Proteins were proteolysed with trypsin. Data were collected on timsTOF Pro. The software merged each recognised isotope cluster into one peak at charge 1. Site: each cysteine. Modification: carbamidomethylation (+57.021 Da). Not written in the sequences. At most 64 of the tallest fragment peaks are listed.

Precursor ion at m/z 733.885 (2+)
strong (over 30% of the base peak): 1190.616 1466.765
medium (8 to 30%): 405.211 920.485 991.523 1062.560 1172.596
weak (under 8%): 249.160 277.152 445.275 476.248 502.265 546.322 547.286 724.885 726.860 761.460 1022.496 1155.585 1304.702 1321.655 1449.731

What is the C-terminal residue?
Lysine [K].

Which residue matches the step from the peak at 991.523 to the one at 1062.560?
Delta = 71.037; match: alanine (A) (residue mass 71.037).

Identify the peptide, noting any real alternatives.
YIQAACK[+86.0368]TGQIK (fairly confident)

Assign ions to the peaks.
precursor 1466.765
y10 1190.616
y9 1062.560
y7 920.485
y8 991.523
y10-H2O 1172.596
b3 405.211
y5 546.322
b4 476.248
a2 249.160
y4 445.275
b8 1022.496
b5 547.286
precursor-H2O^2 724.885
b2 277.152

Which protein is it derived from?
Clathrin heavy chain 1 (Cltc, Q68FD5), residues 731 to 742; the same sequence is also encoded elsewhere (other genes: 1).

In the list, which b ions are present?
b2, b3, b4, b5 and b8.

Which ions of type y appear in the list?
y4, y5, y7, y8, y9 and y10.

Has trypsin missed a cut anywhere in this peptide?
None.